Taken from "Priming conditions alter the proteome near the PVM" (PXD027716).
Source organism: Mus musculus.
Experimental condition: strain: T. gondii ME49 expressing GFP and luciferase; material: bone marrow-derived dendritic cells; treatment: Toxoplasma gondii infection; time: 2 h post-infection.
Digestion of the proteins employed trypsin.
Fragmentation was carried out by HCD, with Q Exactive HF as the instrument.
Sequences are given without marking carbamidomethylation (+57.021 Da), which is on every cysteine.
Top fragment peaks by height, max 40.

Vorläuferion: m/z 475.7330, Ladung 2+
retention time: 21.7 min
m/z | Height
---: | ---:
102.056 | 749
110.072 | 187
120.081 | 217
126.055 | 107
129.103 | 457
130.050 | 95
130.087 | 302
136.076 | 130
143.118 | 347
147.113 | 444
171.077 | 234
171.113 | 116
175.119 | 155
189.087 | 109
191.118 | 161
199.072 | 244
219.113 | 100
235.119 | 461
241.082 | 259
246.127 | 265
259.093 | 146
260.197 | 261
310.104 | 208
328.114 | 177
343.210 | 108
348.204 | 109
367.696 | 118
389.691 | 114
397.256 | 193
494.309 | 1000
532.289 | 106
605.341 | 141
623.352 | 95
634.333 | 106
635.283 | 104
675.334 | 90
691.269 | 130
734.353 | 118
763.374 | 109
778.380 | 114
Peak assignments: 147.113 = y1 +K, 260.197 = y2 +I, 397.256 = y3 +H, 494.309 = y4 +P, 623.352 = y5 +E, 199.072 = b2 +(pyro)-QS, 328.114 = b3 +E, 691.269 = b6 +EPH, 129.103 = y1-H2O, 130.087 = y1-NH3, 605.341 = y5-H2O, 367.696 = y6-H2O++, 310.104 = b3-H2O, 171.077 = a2, 235.119 = int PH, 241.082 = int EE-H2O, 259.093 = int EE, 348.204 = int PHI, 102.056 = Imm-E, 110.072 = Imm-H
ID: (pyro)-QSEEPHIK
P(correct): 0.99
Other candidates: none
Mods: cyclisation to pyroglutamate on the N-terminus | Precursor mass error: +1.0 ppm | Intensity explained: 68% | Bond coverage: 6 of 7 | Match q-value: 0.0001 | Neutral mass: 949.451 Da